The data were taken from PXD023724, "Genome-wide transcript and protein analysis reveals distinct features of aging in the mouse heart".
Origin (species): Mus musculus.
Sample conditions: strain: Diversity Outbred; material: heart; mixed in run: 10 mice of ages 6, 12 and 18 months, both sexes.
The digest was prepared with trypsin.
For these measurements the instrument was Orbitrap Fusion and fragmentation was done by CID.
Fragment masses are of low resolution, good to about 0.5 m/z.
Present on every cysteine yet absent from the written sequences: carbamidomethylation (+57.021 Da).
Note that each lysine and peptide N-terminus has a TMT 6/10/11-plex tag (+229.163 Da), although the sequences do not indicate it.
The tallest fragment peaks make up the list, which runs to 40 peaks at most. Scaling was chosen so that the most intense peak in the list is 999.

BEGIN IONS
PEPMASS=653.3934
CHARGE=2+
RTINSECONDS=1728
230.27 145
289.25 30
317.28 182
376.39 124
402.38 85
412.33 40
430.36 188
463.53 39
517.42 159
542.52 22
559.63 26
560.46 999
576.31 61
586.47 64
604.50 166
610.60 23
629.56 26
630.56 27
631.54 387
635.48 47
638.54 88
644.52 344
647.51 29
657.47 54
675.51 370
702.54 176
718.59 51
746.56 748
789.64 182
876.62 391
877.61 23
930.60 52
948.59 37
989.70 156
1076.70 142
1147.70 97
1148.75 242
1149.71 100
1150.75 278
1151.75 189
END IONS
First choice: SISSAAPSK
Match confidence: 99%
Alternatives: none in contention
PTMs: only the fixed ones; Elemental formula: C51[13C]8H102N12[15N]2O18; Calculated monoisotopic mass: 1304.7706 Da; Backbone bonds with an ion: 8 of 8; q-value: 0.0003; Protein: Caveolae-associated protein 4 (Cavin4, A2AMM0); Neutral mass: 1304.772 Da
Ions assigned: 289.25: a1, 317.28: b1, 376.39: y1, 402.38: a2, 412.33: b2-H2O, 430.36: b2, 463.53: y2, 517.42: b3, 542.52: y3-H2O, 560.46: y3, 586.47: b4-H2O, 604.50: b4, 631.54: y4, 644.52: p-H2O^2, 647.51: a5, 657.47: b5-H2O, 675.51: b5, 702.54: y5, 718.59: a6, 746.56: b6, 789.64: y6, 876.62: y7, 877.61: y7 iso1, 930.60: b8, 989.70: y8